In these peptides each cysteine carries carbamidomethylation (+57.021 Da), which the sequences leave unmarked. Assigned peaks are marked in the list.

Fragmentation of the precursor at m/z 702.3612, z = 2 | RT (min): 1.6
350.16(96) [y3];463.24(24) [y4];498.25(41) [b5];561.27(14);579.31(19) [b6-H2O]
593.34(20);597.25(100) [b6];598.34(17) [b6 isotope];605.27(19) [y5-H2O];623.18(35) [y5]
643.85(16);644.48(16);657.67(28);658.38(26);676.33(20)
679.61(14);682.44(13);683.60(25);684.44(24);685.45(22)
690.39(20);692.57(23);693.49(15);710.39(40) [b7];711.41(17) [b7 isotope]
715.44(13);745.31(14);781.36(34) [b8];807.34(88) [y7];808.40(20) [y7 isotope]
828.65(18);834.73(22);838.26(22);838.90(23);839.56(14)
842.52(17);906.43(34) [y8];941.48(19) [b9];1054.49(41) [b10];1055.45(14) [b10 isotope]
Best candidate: [Acetyl]-GDLGLVIACLPYA
Match confidence: moderate, 80%
Lower-ranked matches: none
Precursor neutral mass: 1402.708 Da

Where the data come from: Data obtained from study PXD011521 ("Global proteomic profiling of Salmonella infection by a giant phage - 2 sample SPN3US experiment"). The enzyme used for digestion was trypsin. Tandem mass spectra were obtained on LTQ Orbitrap Velos. MS2 resolution: low (0.5 m/z tolerance).